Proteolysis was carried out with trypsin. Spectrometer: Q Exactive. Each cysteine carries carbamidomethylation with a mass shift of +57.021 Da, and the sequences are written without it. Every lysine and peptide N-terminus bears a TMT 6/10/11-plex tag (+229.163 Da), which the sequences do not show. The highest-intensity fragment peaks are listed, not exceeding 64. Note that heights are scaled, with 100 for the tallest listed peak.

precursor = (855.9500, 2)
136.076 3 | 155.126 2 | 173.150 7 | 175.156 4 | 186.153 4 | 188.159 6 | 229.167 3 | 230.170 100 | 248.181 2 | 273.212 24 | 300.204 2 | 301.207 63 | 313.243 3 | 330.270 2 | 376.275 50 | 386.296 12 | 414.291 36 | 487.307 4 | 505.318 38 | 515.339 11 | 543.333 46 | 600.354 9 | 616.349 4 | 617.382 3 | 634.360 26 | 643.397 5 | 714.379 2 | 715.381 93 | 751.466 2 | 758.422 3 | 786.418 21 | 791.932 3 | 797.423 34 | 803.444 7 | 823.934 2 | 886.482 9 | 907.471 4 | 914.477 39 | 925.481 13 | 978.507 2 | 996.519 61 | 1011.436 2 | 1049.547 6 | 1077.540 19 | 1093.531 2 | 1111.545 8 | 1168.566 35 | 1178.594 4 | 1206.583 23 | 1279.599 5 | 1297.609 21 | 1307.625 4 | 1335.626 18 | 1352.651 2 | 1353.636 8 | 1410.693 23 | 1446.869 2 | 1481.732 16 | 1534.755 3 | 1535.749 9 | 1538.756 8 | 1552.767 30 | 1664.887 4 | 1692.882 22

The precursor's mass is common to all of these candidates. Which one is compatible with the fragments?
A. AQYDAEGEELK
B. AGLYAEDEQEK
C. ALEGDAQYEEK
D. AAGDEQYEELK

Select C (ALEGDAQYEEK).

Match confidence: 99%
Marked peaks:
376.275: y1 +K
505.318: y2 +E
634.360: y3 +E
797.423: y4 +Y
925.481: y5 +Q
996.519: y6 +A
1111.545: y7 +D
1168.566: y8 +G
1297.609: y9 +E
1410.693: y10 +L
301.207: b1 +A
414.291: b2 +L
543.333: b3 +E
600.354: b4 +G
715.381: b5 +D
786.418: b6 +A
914.477: b7 +Q
1077.540: b8 +Y
1206.583: b9 +E
1335.626: b10 +E
487.307: y2-H2O
616.349: y3-H2O
907.471: y5-H2O
978.507: y6-H2O
1093.531: y7-H2O
1279.599: y9-H2O
273.212: a1
386.296: a2
515.339: a3
758.422: a6
886.482: a7
1049.547: a8
1178.594: a9
1307.625: a10
136.076: imm Y
230.170: cleaved tag